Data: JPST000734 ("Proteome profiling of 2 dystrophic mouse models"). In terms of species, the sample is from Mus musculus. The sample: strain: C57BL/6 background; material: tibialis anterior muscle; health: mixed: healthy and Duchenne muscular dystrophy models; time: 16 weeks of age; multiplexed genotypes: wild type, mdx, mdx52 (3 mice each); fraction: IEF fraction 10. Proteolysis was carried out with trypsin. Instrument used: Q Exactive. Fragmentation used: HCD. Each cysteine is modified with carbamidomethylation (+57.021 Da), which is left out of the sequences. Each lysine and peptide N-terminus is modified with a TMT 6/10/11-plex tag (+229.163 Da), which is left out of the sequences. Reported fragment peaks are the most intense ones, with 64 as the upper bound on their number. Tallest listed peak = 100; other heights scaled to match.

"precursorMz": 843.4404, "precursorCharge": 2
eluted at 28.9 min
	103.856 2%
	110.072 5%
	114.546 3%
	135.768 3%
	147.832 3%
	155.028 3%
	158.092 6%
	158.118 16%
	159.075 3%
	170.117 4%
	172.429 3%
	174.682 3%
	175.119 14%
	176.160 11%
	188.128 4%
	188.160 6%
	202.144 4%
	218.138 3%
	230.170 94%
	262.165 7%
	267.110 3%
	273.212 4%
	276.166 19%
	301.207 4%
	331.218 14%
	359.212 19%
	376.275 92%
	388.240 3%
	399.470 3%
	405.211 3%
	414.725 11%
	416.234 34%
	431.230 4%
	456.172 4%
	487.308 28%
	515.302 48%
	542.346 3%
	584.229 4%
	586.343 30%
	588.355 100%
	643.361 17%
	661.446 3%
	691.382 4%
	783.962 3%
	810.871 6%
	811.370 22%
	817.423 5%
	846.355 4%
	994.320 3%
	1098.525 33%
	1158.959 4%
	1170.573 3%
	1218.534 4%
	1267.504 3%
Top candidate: EGVAGPEGGDPDK, 99%
Modifications: only the fixed ones
Chemical formula: C66[13C]8H118N16[15N]2O26
Monoisotopic mass: 1684.8674 Da
Explained intensity: 70%
Bonds covered: 8 of 12
Protein's organism: Mus musculus
Observed mass: 1684.866 Da
Peak annotations:
	103.856 2% (?)
	110.072 5% (?)
	114.546 3% (?)
	135.768 3% (?)
	147.832 3% (?)
	155.028 3% (?)
	158.092 6% (?)
	158.118 16% (?)
	159.075 3% (?)
	170.117 4% (?)
	172.429 3% (?)
	174.682 3% (?)
	175.119 14% (?)
	176.160 11% (?)
	188.128 4% (?)
	188.160 6% (?)
	202.144 4% (?)
	218.138 3% (?)
	230.170 94% (cleaved tag)
	262.165 7% (?)
	267.110 3% (?)
	273.212 4% (?)
	276.166 19% (?)
	301.207 4% (?)
	331.218 14% (a1)
	359.212 19% (b1)
	376.275 92% (y1)
	388.240 3% (a2)
	399.470 3% (?)
	405.211 3% (?)
	414.725 11% (?)
	416.234 34% (b2)
	431.230 4% (?)
	456.172 4% (int. PEGGD)
	487.308 28% (a3)
	515.302 48% (b3)
	542.346 3% (?)
	584.229 4% (?)
	586.343 30% (b4)
	588.355 100% (y3)
	643.361 17% (b5)
	661.446 3% (?)
	691.382 4% (?)
	783.962 3% (?)
	810.871 6% (?)
	811.370 22% (?)
	817.423 5% (y6)
	846.355 4% (?)
	994.320 3% (?)
	1098.525 33% (b10)
	1158.959 4% (?)
	1170.573 3% (?)
	1218.534 4% (?)
	1267.504 3% (?)